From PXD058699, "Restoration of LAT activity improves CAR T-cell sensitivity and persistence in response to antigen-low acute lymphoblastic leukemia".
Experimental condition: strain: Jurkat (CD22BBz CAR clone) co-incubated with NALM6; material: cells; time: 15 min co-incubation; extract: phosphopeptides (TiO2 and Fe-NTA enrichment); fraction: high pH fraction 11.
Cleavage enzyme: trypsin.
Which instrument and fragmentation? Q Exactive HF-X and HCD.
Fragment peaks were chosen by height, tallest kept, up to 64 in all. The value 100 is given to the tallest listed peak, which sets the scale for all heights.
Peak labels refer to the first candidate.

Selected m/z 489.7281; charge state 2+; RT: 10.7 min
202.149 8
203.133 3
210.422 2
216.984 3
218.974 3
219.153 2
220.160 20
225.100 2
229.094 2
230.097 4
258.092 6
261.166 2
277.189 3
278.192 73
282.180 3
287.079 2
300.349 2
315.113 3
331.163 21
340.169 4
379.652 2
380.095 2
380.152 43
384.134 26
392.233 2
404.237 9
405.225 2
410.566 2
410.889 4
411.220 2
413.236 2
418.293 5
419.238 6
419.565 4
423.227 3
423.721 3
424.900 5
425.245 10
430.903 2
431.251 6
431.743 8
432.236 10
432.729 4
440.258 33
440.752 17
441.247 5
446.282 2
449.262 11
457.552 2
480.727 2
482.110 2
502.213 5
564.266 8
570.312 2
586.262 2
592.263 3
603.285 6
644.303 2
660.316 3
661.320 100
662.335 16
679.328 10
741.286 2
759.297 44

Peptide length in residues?
8 residues.

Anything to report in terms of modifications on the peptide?
Yes, it has a SILAC label on K2, carbamidomethylation on C4, phosphorylation on S6 and a heavy SILAC label on R8.

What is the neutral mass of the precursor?
977.442 Da, from (m/z − 1.00728) × 2.

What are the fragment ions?
278.192 → y2 +PR[Label:13C(6)]
502.213 → y4 +GS[Phospho]
759.297 → y6 +PC[Carbamidomethyl]
380.152 → y6++
220.160 → b2 +SK[Label:2H(4)]
261.166 → y2-NH3
404.237 → y4-H3PO4
564.266 → y5-H3PO4
661.320 → y6-H3PO4
741.286 → y6-H2O
331.163 → y6-H3PO4++
202.149 → b2-H2O
203.133 → b2-NH3
603.285 → b6-H3PO4
480.727 → prec-H2O++
230.097 → internal-PC[Carbamidomethyl]-CO
258.092 → internal-PC[Carbamidomethyl]
315.113 → internal-PC[Carbamidomethyl]G
482.110 → internal-PC[Carbamidomethyl]GS[Phospho]

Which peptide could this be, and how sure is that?
SK[Label:2H(4)]PC[Carbamidomethyl]GS[Phospho]PR[Label:13C(6)] (prob. 0.99)